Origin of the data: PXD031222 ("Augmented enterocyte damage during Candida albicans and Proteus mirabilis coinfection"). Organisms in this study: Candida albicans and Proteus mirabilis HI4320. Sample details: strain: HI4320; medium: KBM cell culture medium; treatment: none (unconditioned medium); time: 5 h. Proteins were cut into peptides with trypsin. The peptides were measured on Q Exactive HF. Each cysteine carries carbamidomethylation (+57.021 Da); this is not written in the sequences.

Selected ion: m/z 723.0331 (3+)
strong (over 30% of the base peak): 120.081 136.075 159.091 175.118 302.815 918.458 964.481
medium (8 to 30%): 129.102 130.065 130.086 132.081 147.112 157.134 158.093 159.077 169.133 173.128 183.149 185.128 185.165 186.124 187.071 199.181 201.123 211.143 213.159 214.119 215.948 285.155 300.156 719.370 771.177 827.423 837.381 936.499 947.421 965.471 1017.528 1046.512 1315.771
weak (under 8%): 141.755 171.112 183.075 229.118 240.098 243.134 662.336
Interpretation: LDVDRVEHWVAQGATVSER
Chance of being right: 99%
Molecular formula: C93H147N29O31; Bonds covered: 9 of 18; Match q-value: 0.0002; Taxon: Proteus mirabilis; Neutral mass: 2166.077 Da
Peak annotations:
immonium W 159.091
y9 918.458
b8 964.481
y1 175.118
y10 1017.528
y7 719.370
b7 827.423
b5++ 300.156
a2 201.123
y1-NH3 158.093
y6 662.336
b2 229.118